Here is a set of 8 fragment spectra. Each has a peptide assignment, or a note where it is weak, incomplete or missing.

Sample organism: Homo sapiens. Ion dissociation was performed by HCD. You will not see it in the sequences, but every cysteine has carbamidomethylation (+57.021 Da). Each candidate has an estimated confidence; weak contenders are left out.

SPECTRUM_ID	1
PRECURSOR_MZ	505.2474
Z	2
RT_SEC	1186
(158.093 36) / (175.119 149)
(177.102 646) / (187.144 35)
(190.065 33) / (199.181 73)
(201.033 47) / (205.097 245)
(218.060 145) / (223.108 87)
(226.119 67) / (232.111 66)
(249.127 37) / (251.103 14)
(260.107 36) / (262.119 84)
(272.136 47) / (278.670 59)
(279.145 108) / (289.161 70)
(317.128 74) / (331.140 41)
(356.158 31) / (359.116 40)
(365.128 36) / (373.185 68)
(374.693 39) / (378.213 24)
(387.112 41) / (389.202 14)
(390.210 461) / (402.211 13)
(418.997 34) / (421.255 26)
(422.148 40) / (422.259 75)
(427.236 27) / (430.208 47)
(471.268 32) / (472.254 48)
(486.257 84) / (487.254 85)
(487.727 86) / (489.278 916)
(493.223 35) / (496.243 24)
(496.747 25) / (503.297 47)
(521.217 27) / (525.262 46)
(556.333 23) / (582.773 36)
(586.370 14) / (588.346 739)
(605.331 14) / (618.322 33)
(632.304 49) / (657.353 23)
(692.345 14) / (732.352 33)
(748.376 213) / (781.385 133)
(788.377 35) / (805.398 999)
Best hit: GFGCVVTNR
Confidence: secure
Alternative assignments: -
Bonds covered: 7 of 8
Protein: SERPINE1 mRNA-binding protein 1 (SERBP1, Q8NC51)
Species: Homo sapiens
Peak annotations: y(1)-17 at 158.093 | y(1) at 175.119 | a(2) at 177.102 | int(GC-28) at 190.065 | b(2) at 205.097 | int(GC) at 218.060 | int(CV-28) at 232.111 | int(CV) at 260.107 | b(3) at 262.119 | y(2)-17 at 272.136 | y(2) at 289.161 | int(GCV) at 317.128 | int(FGC) at 365.128 | y(3)-17 at 373.185 | y(6)^2 at 374.693 | y(3) at 390.210 | b(4) at 422.148 | y(4)-18 at 471.268 | y(4)-17 at 472.254 | y(4) at 489.278 | a(5) at 493.223 | parent-18^2 at 496.243 | parent-18^2 M+1 at 496.747 | b(5) at 521.217 | y(5) at 588.346 | y(6) at 748.376 | y(7)-17 at 788.377 | y(7) at 805.398

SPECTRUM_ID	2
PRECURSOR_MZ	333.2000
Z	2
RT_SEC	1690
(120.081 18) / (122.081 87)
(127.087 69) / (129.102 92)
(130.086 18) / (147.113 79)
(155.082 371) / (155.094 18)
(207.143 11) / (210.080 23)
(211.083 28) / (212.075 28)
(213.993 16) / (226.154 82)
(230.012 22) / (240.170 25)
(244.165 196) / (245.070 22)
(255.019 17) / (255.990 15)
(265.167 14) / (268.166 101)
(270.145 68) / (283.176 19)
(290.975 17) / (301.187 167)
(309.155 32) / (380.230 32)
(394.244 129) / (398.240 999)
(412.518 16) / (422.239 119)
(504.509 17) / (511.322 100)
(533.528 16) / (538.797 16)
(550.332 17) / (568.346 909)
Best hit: PGLPGPK
Confidence: favoured
Alternative assignments: PGIPGPK, outside chance
The I/L forms fit the peaks equally well.
Peak annotations (best match): a(2) at 127.087 | y(1)-18 at 129.102 | y(1)-17 at 130.086 | y(1) at 147.113 | b(2) at 155.082 | y(2)-18 at 226.154 | a(3) at 240.170 | y(2) at 244.165 | b(3) at 268.166 | y(3)-18 at 283.176 | y(3) at 301.187 | y(4)-18 at 380.230 | a(5) at 394.244 | y(4) at 398.240 | b(5) at 422.239 | y(5) at 511.322 | y(6) at 568.346

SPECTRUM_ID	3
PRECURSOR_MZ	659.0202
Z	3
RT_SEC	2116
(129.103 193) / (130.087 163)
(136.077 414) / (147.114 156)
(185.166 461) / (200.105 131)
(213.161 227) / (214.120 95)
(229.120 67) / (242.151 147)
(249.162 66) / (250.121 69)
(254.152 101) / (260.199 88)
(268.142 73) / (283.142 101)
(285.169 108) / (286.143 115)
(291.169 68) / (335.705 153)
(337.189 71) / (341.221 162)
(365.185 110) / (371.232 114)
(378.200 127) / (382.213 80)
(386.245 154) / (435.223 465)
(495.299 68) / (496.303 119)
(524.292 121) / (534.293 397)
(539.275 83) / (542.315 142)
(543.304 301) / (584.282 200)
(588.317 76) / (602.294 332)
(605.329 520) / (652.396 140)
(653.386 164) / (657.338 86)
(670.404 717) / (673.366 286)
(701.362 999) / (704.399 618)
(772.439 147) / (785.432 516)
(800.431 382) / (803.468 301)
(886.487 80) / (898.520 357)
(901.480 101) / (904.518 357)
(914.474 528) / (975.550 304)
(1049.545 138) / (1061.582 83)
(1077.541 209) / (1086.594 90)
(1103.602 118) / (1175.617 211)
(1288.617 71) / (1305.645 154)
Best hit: RQETSVVNYIDQRPAAK
Confidence: secure
Alternative assignments: -
Bonds covered: 10 of 16
Protein: Proton-activated chloride channel (PACC1, Q9H813)
Species: Homo sapiens
Peak annotations: y(1)-18 at 129.103 | y(1)-17 at 130.087 | Imm-Y at 136.077 | y(1) at 147.114 | int(VN) at 214.120 | int(ID) at 229.120 | b(2)-17 at 268.142 | b(2) at 285.169 | y(6)^2 at 335.705 | y(4) at 386.245 | b(9)^2 at 539.275 | b(5)-18 at 584.282 | y(10)^2 at 588.317 | b(5) at 602.294 | y(6)-17 at 653.386 | y(6) at 670.404 | a(6) at 673.366 | b(6) at 701.362 | a(7) at 772.439 | y(7) at 785.432 | b(7) at 800.431 | y(8) at 898.520 | b(8) at 914.474 | a(9) at 1049.545 | y(9) at 1061.582 | b(9) at 1077.541 | y(10) at 1175.617 | b(11)-17 at 1288.617 | b(11) at 1305.645

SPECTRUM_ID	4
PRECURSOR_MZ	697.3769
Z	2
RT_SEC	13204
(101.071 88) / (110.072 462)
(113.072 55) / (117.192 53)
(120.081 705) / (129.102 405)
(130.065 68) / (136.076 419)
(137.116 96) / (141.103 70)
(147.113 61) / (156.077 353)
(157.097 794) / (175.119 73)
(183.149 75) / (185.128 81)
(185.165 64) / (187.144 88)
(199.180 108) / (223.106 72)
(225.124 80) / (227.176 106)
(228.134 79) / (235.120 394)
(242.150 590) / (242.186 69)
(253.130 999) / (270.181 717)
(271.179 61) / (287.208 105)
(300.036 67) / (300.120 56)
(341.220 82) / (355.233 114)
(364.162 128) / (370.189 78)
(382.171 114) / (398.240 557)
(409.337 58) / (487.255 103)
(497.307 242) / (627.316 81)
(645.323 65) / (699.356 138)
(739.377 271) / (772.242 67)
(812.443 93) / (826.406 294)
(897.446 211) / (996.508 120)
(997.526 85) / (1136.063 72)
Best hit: (+43.01)-LLQVASPFLEPH
Confidence: secure
Alternative assignments: -
Bonds covered: 9 of 11
Protein: Nuclear pore complex protein Nup155 (NUP155, O75694)
Species: Homo sapiens
Peak annotations: Imm-Q at 101.071 | Imm-H at 110.072 | Imm-F at 120.081 | a(1) at 129.102 | y(1) at 156.077 | b(1) at 157.097 | int(QV) at 228.134 | y(2)-18 at 235.120 | int(LQ) at 242.150 | a(2) at 242.186 | y(2) at 253.130 | b(2) at 270.181 | int(LQV) at 341.220 | y(3)-18 at 364.162 | y(6)^2 at 370.189 | y(3) at 382.171 | b(3) at 398.240 | int(PFLE) at 487.255 | b(4) at 497.307 | y(6) at 739.377 | y(7) at 826.406 | y(8) at 897.446 | y(9) at 996.508

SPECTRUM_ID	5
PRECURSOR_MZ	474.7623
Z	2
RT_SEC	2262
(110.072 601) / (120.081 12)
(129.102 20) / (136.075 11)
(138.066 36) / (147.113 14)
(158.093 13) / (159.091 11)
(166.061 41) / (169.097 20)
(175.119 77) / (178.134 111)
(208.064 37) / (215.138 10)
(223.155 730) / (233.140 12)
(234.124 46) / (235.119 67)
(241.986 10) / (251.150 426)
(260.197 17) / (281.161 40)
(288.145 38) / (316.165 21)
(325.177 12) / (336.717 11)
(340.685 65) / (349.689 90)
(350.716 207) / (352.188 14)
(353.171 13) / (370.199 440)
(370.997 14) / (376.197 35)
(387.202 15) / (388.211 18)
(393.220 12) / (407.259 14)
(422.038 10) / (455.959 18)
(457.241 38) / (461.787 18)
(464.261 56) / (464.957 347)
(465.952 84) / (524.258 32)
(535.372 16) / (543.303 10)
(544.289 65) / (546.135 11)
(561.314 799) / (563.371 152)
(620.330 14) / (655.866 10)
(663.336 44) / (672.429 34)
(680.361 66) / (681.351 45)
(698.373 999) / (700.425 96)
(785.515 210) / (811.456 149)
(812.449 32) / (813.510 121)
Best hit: HIHPAFAR
Confidence: secure
Alternative assignments: -
Bonds covered: 7 of 7
Protein: Forkhead box protein J1 (FOXJ1, Q92949)
Species: Homo sapiens
Peak annotations: Imm-H at 110.072 | Imm-F at 120.081 | y(1)-17 at 158.093 | int(PA) at 169.097 | y(1) at 175.119 | a(2) at 223.155 | b(2)-18 at 233.140 | int(HP) at 235.119 | b(2) at 251.150 | y(5)^2 at 281.161 | int(PAF) at 316.165 | y(6)^2 at 349.689 | b(6)^2 at 352.188 | b(3)-18 at 370.199 | y(3)-17 at 376.197 | int(PAFA) at 387.202 | b(3) at 388.211 | y(3) at 393.220 | y(4) at 464.261 | y(5)-17 at 544.289 | y(5) at 561.314 | y(6)-17 at 681.351 | y(6) at 698.373 | y(7) at 811.456

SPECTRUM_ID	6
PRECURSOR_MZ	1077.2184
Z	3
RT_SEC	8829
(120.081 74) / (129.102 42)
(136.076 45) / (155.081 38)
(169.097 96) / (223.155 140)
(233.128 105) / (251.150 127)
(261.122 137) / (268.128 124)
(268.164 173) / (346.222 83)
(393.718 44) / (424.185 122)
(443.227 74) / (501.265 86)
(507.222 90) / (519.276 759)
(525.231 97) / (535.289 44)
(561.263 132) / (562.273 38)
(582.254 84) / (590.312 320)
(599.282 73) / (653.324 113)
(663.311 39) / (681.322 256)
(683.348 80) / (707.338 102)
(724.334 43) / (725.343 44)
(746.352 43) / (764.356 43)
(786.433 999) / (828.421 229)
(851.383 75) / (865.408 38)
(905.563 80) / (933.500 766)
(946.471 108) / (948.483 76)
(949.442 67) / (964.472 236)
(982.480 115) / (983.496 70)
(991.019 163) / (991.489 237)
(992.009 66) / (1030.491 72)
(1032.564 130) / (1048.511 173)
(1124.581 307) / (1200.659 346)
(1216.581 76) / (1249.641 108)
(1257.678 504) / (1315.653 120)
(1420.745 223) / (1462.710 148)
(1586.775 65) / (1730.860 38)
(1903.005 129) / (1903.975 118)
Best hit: TSLPYYTGVPGLPSTFQYGPAVFPVAPTSSK
Confidence: probable
Alternative assignments: -
Bonds covered: 11 of 30
Protein: Ubiquitin-associated protein 2-like (UBAP2L, Q14157)
Species: Homo sapiens
Peak annotations: Imm-F at 120.081 | y(1)-18 at 129.102 | Imm-Y at 136.076 | int(PG) at 155.081 | int(PA) at 169.097 | int(PY-28) at 233.128 | int(PY) at 261.122 | int(PGL) at 268.164 | y(8)^2 at 393.718 | int(PYY) at 424.185 | y(5)-18 at 501.265 | y(5) at 519.276 | int(PYYT) at 525.231 | int(PSTFQ) at 561.263 | int(PYYTG) at 582.254 | y(6) at 590.312 | int(PYYTGV) at 681.322 | b(6)-18 at 707.338 | b(6) at 725.343 | y(8) at 786.433 | b(8)-18 at 865.408 | y(9) at 933.500 | b(9)-18 at 964.472 | b(9) at 982.480 | y(10) at 1032.564 | y(22)^2 at 1124.581 | y(12) at 1200.659 | b(12) at 1249.641 | y(13) at 1257.678 | y(14) at 1420.745

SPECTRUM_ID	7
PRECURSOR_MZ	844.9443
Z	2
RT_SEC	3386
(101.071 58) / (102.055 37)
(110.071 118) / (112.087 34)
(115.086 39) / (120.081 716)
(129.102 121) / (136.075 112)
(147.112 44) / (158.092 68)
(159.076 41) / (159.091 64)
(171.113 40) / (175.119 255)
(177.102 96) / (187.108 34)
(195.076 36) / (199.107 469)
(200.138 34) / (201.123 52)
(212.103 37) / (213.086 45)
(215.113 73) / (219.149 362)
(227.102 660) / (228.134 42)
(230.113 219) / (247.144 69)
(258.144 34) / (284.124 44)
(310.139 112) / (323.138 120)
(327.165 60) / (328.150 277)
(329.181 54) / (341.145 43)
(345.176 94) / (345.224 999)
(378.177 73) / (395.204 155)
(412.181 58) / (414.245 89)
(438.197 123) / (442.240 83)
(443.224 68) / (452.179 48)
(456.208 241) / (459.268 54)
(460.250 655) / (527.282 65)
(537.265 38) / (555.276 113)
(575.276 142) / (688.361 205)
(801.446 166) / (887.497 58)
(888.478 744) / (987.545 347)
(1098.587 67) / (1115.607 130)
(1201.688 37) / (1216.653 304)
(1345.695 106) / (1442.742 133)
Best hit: FVPETQVSLLDN(+0.98)GLR
Confidence: secure
Alternative assignments: -
Bonds covered: 12 of 14
Protein: Cytochrome b-c1 complex subunit 1, mitochondrial (UQCRC1, P31930)
Species: Homo sapiens
Peak annotations: Imm-Q at 101.071 | Imm-E at 102.055 | Imm-R-17 at 112.087 | Imm-F at 120.081 | y(1)-17 at 158.092 | int(GL) at 171.113 | y(1) at 175.119 | int(VS) at 187.108 | int(PE-28) at 199.107 | int(QV-28) at 200.138 | int(SL) at 201.123 | int(TQ-18) at 212.103 | a(2) at 219.149 | int(PE) at 227.102 | int(QV) at 228.134 | int(TQ) at 230.113 | b(2) at 247.144 | int(PET-18) at 310.139 | int(PET) at 328.150 | int(TQV) at 329.181 | y(3) at 345.224 | y(4)-18 at 442.240 | y(4)-17 at 443.224 | int(PETQ) at 456.208 | y(4) at 460.250 | int(PETQV) at 555.276 | y(5) at 575.276 | y(6) at 688.361 | y(7) at 801.446 | y(8) at 888.478 | y(9) at 987.545 | y(10) at 1115.607 | y(11) at 1216.653 | y(12) at 1345.695 | y(13) at 1442.742

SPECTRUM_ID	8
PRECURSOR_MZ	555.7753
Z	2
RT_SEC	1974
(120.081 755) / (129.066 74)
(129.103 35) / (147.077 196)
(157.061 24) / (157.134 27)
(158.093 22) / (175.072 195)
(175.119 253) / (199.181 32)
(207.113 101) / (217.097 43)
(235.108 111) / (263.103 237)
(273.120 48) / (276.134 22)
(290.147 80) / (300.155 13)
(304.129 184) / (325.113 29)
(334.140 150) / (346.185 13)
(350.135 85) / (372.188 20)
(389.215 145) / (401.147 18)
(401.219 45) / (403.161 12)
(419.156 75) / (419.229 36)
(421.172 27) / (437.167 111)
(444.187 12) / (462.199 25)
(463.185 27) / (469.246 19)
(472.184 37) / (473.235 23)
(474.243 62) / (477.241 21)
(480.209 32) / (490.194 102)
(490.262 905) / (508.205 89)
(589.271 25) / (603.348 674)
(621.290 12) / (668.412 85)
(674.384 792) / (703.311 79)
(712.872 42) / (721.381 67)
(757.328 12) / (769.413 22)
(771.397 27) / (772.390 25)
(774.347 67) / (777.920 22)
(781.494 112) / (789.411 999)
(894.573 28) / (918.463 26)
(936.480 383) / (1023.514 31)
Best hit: SSFDAITVDR
Confidence: secure
Alternative assignments: -
Bonds covered: 9 of 9
Protein: Matrix metalloproteinase-28 (MMP28, Q9H239)
Species: Homo sapiens
Peak annotations: Imm-F at 120.081 | a(2) at 147.077 | b(2)-18 at 157.061 | y(1)-17 at 158.093 | b(2) at 175.072 | y(1) at 175.119 | int(SF-28) at 207.113 | int(SF-18) at 217.097 | int(SF) at 235.108 | int(FD) at 263.103 | y(2)-17 at 273.120 | y(2) at 290.147 | int(DAI) at 300.155 | b(3)-18 at 304.129 | int(FDA) at 334.140 | int(SFD) at 350.135 | y(3)-17 at 372.188 | y(3) at 389.215 | b(4)-18 at 419.156 | int(SFDA) at 421.172 | b(4) at 437.167 | y(4)-17 at 473.235 | a(5) at 480.209 | b(5)-18 at 490.194 | y(4) at 490.262 | b(5) at 508.205 | y(5) at 603.348 | b(6) at 621.290 | y(6) at 674.384 | y(7)-18 at 771.397 | y(7)-17 at 772.390 | y(7) at 789.411 | y(8)-18 at 918.463 | y(8) at 936.480 | y(9) at 1023.514